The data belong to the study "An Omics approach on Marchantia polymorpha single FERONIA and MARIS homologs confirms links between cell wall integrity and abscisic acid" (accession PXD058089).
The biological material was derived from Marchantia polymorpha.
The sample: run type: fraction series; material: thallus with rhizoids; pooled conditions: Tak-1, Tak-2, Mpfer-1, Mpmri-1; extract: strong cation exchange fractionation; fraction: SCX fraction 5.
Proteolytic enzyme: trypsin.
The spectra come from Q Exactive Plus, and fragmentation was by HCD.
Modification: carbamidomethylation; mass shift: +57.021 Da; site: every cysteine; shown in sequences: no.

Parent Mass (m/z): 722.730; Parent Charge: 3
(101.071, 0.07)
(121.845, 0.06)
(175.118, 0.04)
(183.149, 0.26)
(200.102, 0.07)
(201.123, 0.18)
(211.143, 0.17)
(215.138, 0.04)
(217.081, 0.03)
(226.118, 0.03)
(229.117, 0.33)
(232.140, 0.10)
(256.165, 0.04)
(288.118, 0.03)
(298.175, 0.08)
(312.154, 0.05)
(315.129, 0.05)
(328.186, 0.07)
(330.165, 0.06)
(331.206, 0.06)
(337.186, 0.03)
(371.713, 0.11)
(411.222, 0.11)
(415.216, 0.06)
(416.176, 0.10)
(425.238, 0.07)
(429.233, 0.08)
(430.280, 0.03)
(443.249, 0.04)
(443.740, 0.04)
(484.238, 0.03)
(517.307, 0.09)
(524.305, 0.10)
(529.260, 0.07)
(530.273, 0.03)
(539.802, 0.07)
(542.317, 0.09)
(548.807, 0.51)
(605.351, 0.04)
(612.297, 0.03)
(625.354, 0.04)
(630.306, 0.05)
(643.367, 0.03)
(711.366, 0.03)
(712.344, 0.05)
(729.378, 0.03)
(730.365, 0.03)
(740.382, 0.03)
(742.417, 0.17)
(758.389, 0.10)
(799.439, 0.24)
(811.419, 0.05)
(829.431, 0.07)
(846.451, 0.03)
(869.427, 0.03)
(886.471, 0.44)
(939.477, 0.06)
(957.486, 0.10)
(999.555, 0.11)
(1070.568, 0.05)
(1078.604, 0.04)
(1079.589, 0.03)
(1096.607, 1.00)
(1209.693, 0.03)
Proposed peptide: VEVTITDAQIPLSGPQSVVGR
Estimated confidence: 0.99
Elemental formula: C94H160N26O32
Explained intensity: 90%
Bonds covered: 18 of 20
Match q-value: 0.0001
Assignments: 101.071: imm Q | 175.118: y1 | 183.149: internal-IP-CO | 200.102: internal-AQ | 201.123: a2 | 211.143: internal-IP | 215.138: internal-TI | 217.081: internal-TD | 226.118: internal-PQ | 229.117: b2 | 232.140: y2 | 256.165: internal-VVG | 288.118: internal-TDA | 298.175: internal-PLS | 312.154: internal-EVT-H2O | 315.129: internal-DAQ | 328.186: b3 | 330.165: internal-EVT | 331.206: y3 | 371.713: y7^2+ | 411.222: b4-H2O | 416.176: internal-TDAQ | 429.233: b4 | 430.280: y4 | 443.249: internal-EVTI | 443.740: y9^2+ | 517.307: y5 | 524.305: b5-H2O | 539.802: y11-H2O^2+ | 542.317: b5 | 548.807: y11^2+ | 605.351: y12^2+ | 625.354: b6-H2O | 643.367: b6 | 740.382: b7-H2O | 742.417: y7 | 758.389: b7 | 799.439: y8 | 811.419: b8-H2O | 829.431: b8 | 886.471: y9 | 939.477: b9-H2O | 957.486: b9 | 999.555: y10 | 1070.568: b10 | 1078.604: y11-H2O | 1079.589: y11-NH3 | 1096.607: y11 | 1209.693: y12